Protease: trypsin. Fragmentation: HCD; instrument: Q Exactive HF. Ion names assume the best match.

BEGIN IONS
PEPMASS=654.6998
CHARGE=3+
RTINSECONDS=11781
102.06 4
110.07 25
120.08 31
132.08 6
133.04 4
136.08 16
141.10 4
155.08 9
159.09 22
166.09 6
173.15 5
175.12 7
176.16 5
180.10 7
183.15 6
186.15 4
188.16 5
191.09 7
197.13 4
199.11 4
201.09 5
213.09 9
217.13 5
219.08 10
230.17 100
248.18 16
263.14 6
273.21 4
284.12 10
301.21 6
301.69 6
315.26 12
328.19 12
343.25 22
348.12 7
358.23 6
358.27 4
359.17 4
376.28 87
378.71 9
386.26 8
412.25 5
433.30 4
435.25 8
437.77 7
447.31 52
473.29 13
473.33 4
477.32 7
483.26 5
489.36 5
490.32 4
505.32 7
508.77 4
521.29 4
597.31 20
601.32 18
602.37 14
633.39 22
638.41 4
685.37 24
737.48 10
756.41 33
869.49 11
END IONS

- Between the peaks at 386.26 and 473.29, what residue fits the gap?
  Subtraction gives 87.03, which matches the residue mass of serine (S) (87.03).

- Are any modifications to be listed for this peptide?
  Yes. The peptide carries the following: a TMT 6/10/11-plex tag on the N-terminus, oxidation on M8 and a TMT 6/10/11-plex tag on K14.

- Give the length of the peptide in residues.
  It contains 14 residues.

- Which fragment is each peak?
  - imm(E), 102.06
- imm(W), 159.09
- cleaved tag, 230.17
- int PDA, 284.12
- int M(ox)AE, 348.12
- a2, 358.27
- y1, 376.28
- b2, 386.26
- y2, 447.31
- b3, 473.29
- y3, 633.39
- b5, 685.37
- b6, 756.41
- b7, 869.49

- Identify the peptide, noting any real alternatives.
  1. (tmt)-GVSPDAIM(ox)AELWAK(tmt) (high, 99%)

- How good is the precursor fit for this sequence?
  Theoretical m/z = 654.6972, thus error = +4.0 ppm.

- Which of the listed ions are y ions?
  y1, y2 and y3.